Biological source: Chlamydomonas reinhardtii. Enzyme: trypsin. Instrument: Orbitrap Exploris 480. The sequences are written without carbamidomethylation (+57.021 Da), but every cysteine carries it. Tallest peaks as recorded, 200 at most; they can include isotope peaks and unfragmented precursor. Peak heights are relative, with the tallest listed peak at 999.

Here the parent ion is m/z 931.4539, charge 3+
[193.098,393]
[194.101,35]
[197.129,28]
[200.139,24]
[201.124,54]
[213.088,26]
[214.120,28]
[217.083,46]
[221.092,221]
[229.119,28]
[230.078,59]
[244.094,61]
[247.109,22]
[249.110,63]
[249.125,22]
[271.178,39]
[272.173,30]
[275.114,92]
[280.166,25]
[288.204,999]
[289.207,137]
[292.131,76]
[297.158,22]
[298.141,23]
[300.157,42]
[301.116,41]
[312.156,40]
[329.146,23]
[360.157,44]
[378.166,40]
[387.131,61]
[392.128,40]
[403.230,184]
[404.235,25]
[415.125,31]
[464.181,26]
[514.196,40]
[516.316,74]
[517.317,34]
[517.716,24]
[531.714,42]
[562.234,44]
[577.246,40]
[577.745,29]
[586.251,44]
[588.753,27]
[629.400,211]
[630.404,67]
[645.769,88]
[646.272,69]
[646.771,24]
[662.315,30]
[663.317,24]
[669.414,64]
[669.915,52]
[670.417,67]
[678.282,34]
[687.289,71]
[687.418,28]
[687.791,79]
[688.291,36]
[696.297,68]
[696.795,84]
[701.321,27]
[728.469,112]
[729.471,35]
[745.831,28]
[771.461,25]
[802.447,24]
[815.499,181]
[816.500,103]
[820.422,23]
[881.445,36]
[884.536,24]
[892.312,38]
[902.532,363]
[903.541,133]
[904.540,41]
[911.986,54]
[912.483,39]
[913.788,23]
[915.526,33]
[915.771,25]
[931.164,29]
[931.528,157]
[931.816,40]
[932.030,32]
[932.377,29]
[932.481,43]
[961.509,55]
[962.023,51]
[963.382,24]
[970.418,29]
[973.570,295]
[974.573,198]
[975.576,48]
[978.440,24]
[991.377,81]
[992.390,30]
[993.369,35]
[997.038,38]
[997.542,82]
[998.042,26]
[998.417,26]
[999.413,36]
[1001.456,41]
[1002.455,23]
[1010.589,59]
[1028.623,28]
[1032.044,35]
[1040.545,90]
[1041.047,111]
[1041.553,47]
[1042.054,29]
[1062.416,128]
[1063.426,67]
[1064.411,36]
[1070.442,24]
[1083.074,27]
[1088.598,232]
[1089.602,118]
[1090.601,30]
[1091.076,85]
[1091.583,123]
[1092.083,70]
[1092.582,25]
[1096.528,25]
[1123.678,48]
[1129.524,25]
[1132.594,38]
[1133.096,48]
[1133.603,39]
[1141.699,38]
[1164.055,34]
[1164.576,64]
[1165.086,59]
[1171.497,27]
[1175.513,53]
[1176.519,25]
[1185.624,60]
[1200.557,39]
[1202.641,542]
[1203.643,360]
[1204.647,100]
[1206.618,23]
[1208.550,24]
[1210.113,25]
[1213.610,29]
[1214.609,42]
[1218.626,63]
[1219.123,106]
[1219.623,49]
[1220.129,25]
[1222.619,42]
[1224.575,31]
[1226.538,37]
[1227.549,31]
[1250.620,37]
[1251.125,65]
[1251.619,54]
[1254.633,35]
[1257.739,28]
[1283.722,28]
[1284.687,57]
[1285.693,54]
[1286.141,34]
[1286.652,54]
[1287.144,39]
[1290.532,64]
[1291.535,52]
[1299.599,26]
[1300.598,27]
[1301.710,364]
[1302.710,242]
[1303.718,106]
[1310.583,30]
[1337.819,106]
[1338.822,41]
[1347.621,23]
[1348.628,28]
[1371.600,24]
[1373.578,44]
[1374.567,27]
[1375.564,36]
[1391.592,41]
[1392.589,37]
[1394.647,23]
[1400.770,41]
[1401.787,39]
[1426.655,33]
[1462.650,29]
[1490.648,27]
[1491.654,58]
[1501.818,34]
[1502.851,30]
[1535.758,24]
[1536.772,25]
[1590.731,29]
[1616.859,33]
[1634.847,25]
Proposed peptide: none found